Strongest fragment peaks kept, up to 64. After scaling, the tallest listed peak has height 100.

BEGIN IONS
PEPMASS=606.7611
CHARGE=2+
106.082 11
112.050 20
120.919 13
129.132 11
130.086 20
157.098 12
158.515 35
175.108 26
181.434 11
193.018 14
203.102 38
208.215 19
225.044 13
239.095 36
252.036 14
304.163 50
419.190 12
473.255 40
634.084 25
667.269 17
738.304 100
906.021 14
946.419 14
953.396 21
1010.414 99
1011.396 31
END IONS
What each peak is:
304.163 → y(2)
419.190 → y(3)
667.269 → y(5)
738.304 → y(6)
953.396 → y(8)
1010.414 → y(9)
203.102 → b(2)
946.419 → y(9)-CH4SO
175.108 → a(2)
Best candidate: TTGSQATM[Oxidation]DER, probability 99%
Modifications: oxidation on M8
Formula: C45H77N15O22S
Precursor error: -1.0 ppm
Matched intensity: 53%
Bond coverage: 6 of 10
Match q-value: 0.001
Source protein: Beta-lactamase (blaTEM-1, Q4AE67)
Location: 261-271
Protein's organism: Escherichia coli
Cleavage: one end was not made by the enzyme
Residues the ladder does not order: S4-Q5, T7-M8, E10-R11

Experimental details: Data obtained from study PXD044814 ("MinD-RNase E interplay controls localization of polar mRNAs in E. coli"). This one is from Escherichia coli. Recorded for this sample: strain: chi1488 (minicell-producing); material: minicells (cell poles); extract: anti-GFP pull-down of MS2-GFP-bound RNA, on-bead tryptic digest. Cleavage enzyme: trypsin. Instrument: Q Exactive Plus. Multiply charged fragments may be listed at their singly charged m/z, since the data were charge-deconvoluted.